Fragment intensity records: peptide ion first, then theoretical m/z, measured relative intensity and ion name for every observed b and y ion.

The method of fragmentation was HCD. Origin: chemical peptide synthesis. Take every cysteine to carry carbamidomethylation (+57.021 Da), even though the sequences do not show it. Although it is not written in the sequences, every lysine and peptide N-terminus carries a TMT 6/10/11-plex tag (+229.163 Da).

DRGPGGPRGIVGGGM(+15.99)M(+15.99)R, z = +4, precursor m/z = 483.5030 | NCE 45
175.119   100 "y1"
251.153   94 "b2++"
279.664   20 "b3++"
322.154   11 "y2"
341.528   60 "b8+++"
345.197   77 "b1"
356.701   9 "b5++"
360.535   23 "b9+++"
385.211   89 "b6++"
431.253   9 "b11+++"
433.738   23 "b7++"
450.260   17 "b12+++"
469.267   40 "b13+++"
488.274   97 "b14+++"
501.298   14 "b2"
511.788   9 "b8++"
537.286   3 "b15+++"
540.299   23 "b9++"
558.320   6 "b3"
596.841   9 "b10++"
640.254   6 "y6"
674.886   11 "b12++"
703.397   20 "b13++"
731.907   49 "b14++"
769.415   9 "b6"
866.468   6 "b7"

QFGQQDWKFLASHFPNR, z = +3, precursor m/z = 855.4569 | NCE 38
120.081   53 "imm. F"
175.119   95 "y1"
358.229   100 "b1"
386.215   60 "y3"
505.297   37 "b2"
533.283   28 "y4"
562.319   28 "b3"
670.342   26 "y5"
690.377   32 "b4"
723.414   10 "y10++"
738.904   28 "b8++"
757.374   22 "y6"
812.438   22 "b9++"
816.454   23 "y11++"
818.436   20 "b5"
828.411   36 "y7"
868.980   20 "b10++"
904.498   11 "b11++"
933.463   69 "b6"
941.495   30 "y8"
1016.544   7 "b13++"
1088.564   40 "y9"
1476.800   17 "b8"

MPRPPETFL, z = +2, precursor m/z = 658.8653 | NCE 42
132.102   8 "y1"
279.170   19 "y2"
356.212   2 "b4++"
361.211   100 "b1"
380.218   3 "y3"
469.260   19 "b6++"
519.784   6 "b7++"
593.318   3 "b8++"
606.313   9 "y5"
614.365   7 "b3"
703.366   62 "y6"
859.467   2 "y7"
937.513   2 "b6"
956.520   29 "y8"
1038.560   2 "b7"

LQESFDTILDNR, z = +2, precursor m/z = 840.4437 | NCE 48
175.119   36 "y1"
289.162   100 "y2"
343.254   31 "b1"
404.189   4 "y3"
471.313   22 "b2"
517.273   3 "y4"
600.355   19 "b3"
630.357   2 "y5"
687.387   15 "b4"
731.405   11 "y6"
834.456   3 "b5"
846.432   2 "y7"
949.483   23 "b6"
1050.531   3 "b7"

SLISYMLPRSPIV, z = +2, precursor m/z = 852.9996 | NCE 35
118.086   5 "y1"
231.170   13 "y2"
317.202   84 "b1"
328.223   22 "y3"
415.255   13 "y4"
430.286   100 "b2"
543.370   59 "b3"
630.402   40 "b4"
645.876   47 "b9++"
668.409   48 "y6"
689.392   21 "b10++"
781.493   16 "y7"
793.466   52 "b5"
794.460   35 "b12++"
912.534   22 "y8"
924.506   73 "b6"
1037.590   48 "b7"
1075.597   19 "y9"
1162.629   51 "y10"
1275.713   31 "y11"
1388.797   16 "y12"

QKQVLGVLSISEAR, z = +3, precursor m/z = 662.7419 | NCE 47
175.119   90 "y1"
246.156   77 "y2"
288.161   6 "y5++"
358.229   42 "b1"
375.199   6 "y3"
422.276   98 "b3++"
462.231   12 "y4"
471.810   55 "b4++"
528.352   28 "b5++"
556.863   100 "b6++"
606.397   35 "b7++"
662.347   17 "y6"
662.939   9 "b8++"
706.456   5 "b9++"
715.487   7 "b2"
775.431   13 "y7"
843.545   10 "b3"
874.499   5 "y8"
931.521   18 "y9"
942.614   4 "b4"
1044.605   11 "y10"
1055.698   3 "b5"
1112.719   3 "b6"
1143.673   4 "y11"
1271.732   2 "y12"

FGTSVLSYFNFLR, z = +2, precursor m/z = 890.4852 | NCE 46
175.119   100 "y1"
288.203   14 "y2"
377.239   36 "b1"
434.260   23 "b2"
435.271   12 "y3"
535.308   28 "b3"
549.314   10 "y4"
622.340   84 "b4"
623.335   18 "y10++"
696.383   7 "y5"
721.408   70 "b5"
834.492   37 "b6"
859.446   4 "y6"
921.524   26 "b7"
1059.562   3 "y8"
1084.588   4 "b8"

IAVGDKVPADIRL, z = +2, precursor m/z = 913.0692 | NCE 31
288.203   12 "y2"
343.254   11 "b1"
401.287   100 "y3"
414.291   8 "b2"
513.360   8 "b3"
516.314   1 "y4"
570.381   1 "b4"
570.869   13 "y8++"
571.371   7 "b7++"
656.893   1 "y10++"
685.408   15 "b5"
706.427   1 "y11++"
712.929   6 "b10++"
741.946   3 "y12++"
783.472   2 "y7"
847.522   7 "b12++"
1042.666   4 "b6"
1140.730   9 "y8"
1141.734   11 "b7"
1312.779   5 "y10"
1411.847   3 "y11"
1424.851   36 "b10"
1482.884   5 "y12"

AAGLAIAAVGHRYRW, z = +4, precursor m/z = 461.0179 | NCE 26
372.244   1 "b2"
372.533   3 "y9+++"
410.228   6 "y10+++"
429.266   21 "b3"
433.907   2 "y11+++"
437.725   4 "y6++"
487.259   8 "y7++"
522.778   30 "y8++"
542.350   34 "b4"
558.297   100 "y9++"
613.387   52 "b5"
614.839   39 "y10++"
650.357   19 "y11++"
726.471   4 "b6"

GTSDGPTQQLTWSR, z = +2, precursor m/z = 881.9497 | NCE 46
175.119   48 "y1"
262.151   12 "y2"
287.192   28 "b1"
388.239   19 "b2"
448.230   12 "y3"
475.271   15 "b3"
549.278   10 "y4"
590.298   100 "b4"
647.320   76 "b5"
662.362   6 "y5"
744.373   4 "b6"
790.421   4 "y6"
845.420   13 "b7"
918.479   2 "y7"
973.479   15 "b8"
1101.537   5 "b9"
1116.580   2 "y9"
1173.601   15 "y10"

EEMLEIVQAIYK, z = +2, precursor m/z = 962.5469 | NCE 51
359.213   51 "b1"
376.276   15 "y1"
488.255   100 "b2"
539.339   10 "y2"
619.296   70 "b3"
652.423   2 "y3"
723.460   2 "y4"
732.380   36 "b4"
861.423   48 "b5"
974.507   7 "b6"
1073.575   2 "b7"

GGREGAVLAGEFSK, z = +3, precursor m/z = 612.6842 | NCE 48
250.661   23 "b3++"
287.192   12 "b1"
315.182   10 "b4++"
343.693   24 "b5++"
344.213   23 "b2"
376.276   70 "y1"
379.211   52 "b6++"
428.746   37 "b7++"
463.308   100 "y2"
485.288   30 "b8++"
500.314   11 "b3"
520.806   18 "b9++"
549.317   24 "b10++"
610.376   37 "y3"
613.838   18 "b11++"
629.357   3 "b4"
686.378   10 "b5"
739.419   12 "y4"
757.415   19 "b6"
796.440   23 "y5"
856.484   13 "b7"
867.477   15 "y6"
969.568   4 "b8"
980.561   4 "y7"
1097.626   4 "b10"
1226.669   4 "b11"